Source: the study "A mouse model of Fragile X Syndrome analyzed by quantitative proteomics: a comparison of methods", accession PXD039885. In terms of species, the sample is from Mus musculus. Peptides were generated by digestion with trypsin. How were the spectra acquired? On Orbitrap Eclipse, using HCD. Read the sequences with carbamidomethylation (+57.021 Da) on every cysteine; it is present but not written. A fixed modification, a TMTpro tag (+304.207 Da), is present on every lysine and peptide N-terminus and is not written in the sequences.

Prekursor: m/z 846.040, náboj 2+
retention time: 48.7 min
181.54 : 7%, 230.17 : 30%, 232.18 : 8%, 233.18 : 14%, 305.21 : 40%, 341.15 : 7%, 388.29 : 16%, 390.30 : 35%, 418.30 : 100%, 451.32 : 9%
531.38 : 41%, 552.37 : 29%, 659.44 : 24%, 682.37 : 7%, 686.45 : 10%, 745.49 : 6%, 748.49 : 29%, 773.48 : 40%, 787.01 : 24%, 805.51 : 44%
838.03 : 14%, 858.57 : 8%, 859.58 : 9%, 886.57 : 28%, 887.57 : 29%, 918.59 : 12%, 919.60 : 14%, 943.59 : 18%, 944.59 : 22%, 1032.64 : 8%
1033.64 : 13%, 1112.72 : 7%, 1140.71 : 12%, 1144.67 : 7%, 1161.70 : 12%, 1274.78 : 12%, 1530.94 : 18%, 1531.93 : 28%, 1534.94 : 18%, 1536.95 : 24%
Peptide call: LIQNLGPVKT
Probability: 99%
Lower-ranked matches: nothing close
Modifications: only the fixed ones
Elemental formula: C65[13C]14H137N15[15N]4O20
Theoretical neutral mass: 1690.0638 Da
Share of listed intensity explained: 62%
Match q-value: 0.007
Specificity: one end was not made by the enzyme
Order taken from the database: P7-V8, K9-T10
What each peak is:
- tag ion, 305.21
- a1, 390.30
- b1, 418.30
- b2, 531.38
- y2, 552.37
- b3, 659.44
- int GPVK, 686.45
- a4, 745.49
- y4, 748.49
- b4, 773.48
- y5, 805.51
- a5, 858.57
- b5, 886.57
- b5 13C, 887.57
- y6, 918.59
- y6 13C, 919.60
- b6, 943.59
- y7, 1032.64